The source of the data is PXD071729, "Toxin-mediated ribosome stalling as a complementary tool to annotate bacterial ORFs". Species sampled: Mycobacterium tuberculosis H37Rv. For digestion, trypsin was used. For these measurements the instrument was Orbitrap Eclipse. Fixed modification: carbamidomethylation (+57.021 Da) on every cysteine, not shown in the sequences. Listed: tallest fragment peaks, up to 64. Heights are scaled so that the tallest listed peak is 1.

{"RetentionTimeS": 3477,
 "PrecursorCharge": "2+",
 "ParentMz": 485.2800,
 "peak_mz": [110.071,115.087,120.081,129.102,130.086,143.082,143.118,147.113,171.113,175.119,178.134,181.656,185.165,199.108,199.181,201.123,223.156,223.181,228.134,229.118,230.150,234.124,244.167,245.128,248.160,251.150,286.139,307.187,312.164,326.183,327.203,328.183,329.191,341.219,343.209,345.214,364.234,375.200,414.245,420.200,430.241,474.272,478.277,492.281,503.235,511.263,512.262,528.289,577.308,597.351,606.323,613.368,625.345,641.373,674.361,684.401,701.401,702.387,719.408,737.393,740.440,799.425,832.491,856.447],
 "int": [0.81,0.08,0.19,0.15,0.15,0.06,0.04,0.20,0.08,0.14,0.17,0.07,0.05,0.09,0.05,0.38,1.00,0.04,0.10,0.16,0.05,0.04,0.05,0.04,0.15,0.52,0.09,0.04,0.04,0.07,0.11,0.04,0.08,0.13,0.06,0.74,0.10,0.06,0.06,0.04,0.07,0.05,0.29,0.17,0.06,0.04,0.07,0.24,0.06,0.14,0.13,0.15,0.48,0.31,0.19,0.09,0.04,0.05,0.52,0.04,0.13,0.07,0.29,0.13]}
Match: HIINFPTK, probability 99%
Modified residues: none
Mass error: +1.1 ppm
Share of listed intensity explained: 67%
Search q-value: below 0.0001
Source protein: DNA ADP-ribosyl glycohydrolase (darG, O53605)
Species: Mycobacterium tuberculosis
Precursor neutral mass: 968.545 Da
Order taken from the database: none
Peak labels:
  110.07 imm. H
  120.08 imm. F
  129.10 y1-H2O
  130.09 y1-NH3
  147.11 y1
  171.11 internal PT-CO
  199.11 internal PT
  223.16 a2
  228.13 internal IN
  230.15 y2-H2O
  245.13 internal FP
  248.16 y2
  251.15 b2
  327.20 y3-H2O
  328.18 y3-NH3
  341.22 internal IIN
  345.21 y3
  364.23 b3
  375.20 internal INF
  474.27 y4-H2O
  478.28 b4
  492.28 y4
  597.35 a5
  606.32 y5
  625.35 b5
  701.40 y6-H2O
  702.39 y6-NH3
  719.41 y6
  832.49 y7